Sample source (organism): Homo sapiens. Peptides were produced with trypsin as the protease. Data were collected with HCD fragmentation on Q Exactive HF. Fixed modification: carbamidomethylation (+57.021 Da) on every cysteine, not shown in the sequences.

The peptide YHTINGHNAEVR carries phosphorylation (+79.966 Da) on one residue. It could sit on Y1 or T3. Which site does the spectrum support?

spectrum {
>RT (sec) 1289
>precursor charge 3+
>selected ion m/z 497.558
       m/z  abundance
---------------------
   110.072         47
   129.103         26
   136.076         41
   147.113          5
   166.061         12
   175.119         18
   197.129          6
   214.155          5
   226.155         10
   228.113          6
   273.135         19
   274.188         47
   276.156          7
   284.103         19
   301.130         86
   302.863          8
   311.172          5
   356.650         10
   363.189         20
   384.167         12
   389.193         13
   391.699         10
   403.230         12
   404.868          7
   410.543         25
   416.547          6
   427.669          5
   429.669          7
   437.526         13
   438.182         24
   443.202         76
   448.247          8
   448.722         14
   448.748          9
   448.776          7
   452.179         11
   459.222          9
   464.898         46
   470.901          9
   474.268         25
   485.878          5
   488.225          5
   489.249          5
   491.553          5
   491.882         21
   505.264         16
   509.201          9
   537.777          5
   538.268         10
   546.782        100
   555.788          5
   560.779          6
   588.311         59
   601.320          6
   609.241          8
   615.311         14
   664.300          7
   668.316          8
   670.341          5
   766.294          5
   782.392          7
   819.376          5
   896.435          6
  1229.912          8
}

The modified site is T3, giving YHT(ph)INGHNAEVR. Ion(s) b2 at 301.130 and y11++ at 664.300: match for T3, no match for Y1.

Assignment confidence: very strong
Explained peaks: imm H 110.072, imm Y 136.076, y1 175.119, a2 273.135, y2 274.188, b2 301.130, y6++ 363.189, b3-H3PO4 384.167, y7++ 391.699, y3 403.230, y11+++ 443.202, y8++ 448.722, b7++ 452.179, precursor-H3PO4+++ 464.898, y4 474.268, precursor-H2O+++ 491.553, precursor-NH3+++ 491.882, y9++ 505.264, b8++ 509.201, y10-H3PO4++ 546.782, y5 588.311, b10++ 609.241, y11-H3PO4++ 615.311, y11++ 664.300, b6-H3PO4 668.316, b6 766.294, y7 782.392, y8 896.435